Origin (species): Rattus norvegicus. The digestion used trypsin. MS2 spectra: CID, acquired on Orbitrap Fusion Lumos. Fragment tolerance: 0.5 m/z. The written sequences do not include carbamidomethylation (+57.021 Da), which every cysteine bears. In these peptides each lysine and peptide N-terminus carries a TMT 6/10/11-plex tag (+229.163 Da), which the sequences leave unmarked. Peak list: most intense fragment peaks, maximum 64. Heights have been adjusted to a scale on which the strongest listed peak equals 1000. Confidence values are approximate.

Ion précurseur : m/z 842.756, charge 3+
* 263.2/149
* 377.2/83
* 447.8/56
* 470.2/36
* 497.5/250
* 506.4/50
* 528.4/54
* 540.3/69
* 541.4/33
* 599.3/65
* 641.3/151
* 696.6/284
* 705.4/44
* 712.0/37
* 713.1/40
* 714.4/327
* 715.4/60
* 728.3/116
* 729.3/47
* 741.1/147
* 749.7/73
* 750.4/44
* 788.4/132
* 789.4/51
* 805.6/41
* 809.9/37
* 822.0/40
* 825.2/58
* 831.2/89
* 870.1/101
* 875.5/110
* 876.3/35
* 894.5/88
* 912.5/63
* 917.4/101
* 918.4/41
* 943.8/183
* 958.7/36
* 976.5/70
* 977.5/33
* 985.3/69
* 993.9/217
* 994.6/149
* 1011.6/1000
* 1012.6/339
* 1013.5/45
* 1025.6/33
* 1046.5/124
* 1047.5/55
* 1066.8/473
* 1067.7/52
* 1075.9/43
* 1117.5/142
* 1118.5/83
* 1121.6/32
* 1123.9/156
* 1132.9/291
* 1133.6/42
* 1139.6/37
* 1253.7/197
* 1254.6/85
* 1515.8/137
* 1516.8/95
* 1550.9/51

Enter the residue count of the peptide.
Residue count: 21.

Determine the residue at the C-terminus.
F (phenylalanine).

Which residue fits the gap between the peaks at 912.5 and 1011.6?
That is a gap of 99.1, so it matches valine (V) (residue mass 99.1).

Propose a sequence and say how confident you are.
NAIGEPTVPSTLAEEFTYNPF
Confidence: firm
Competing matches: none

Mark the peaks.
y2 263.2, y3 377.2, y4 540.3, y5 641.3, y6 788.4, y7 917.4, y8 1046.5, y9 1117.5, y13 1515.8, b3 528.4, b5 714.4, b7 912.5, b8 1011.6, b12^2 705.4, b13^2 741.1, b14^2 805.6, b15^2 870.1, b16^2 943.8, b17^2 993.9, b19^2 1132.9, b7-18 894.5, b18-18^2 1066.8, b19-18^2 1123.9, b12-18^2 or b5-18 696.6, y4 13C 541.4, b5 13C 715.4, y6 13C 789.4, y7 13C 918.4, b8 13C 1012.6, y8 13C 1047.5, y9 13C 1118.5, y13 13C 1516.8

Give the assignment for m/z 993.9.
That's b17^2 at m/z 993.9, in other words the first 17 residues (NAIGEPTVPSTLAEEFT), charge 2+.

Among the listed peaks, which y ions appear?
y2, y3, y4, y5, y6, y7, y8, y9 and y13.